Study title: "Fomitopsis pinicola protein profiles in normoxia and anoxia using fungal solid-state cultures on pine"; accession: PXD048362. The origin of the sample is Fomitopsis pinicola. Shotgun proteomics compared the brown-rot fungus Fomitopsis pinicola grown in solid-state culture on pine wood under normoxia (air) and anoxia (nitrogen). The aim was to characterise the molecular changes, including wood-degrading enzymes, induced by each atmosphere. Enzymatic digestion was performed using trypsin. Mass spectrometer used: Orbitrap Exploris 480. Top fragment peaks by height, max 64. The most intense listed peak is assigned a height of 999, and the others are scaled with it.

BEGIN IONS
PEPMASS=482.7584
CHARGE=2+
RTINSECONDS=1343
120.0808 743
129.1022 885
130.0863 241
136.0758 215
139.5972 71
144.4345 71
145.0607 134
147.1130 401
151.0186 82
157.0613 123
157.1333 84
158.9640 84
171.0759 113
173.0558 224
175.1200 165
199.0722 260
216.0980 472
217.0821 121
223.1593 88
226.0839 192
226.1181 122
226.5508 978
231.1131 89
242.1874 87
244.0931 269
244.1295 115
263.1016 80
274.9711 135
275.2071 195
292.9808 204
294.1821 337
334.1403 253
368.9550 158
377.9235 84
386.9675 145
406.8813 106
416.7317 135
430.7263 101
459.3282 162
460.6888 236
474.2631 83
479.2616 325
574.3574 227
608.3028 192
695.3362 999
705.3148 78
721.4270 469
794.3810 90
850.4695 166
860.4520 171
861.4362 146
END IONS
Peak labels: 129.1022 (y1-H2O), 120.0808 (imm F), 216.0980 (a2), 721.4270 (y6), 147.1130 (y1), 244.0931 (b2), 334.1403 (internal FDA), 130.0863 (y1-NH3), 574.3574 (y5), 275.2071 (y2), 226.0839 (b2-H2O), 850.4695 (y7), 459.3282 (y4), 416.7317 (y7-H2O 2+)
First choice: NEFDALKK (confidence 0.99)
Elemental formula: C43H69N11O14 | Monoisotopic mass: 963.5025 Da | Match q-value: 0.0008 | Protein: cytochrome-b5 reductase (FOMPIDRAFT_161535, S8E7L5) | Position in protein: 251-258 | Precursor neutral mass: 963.502 Da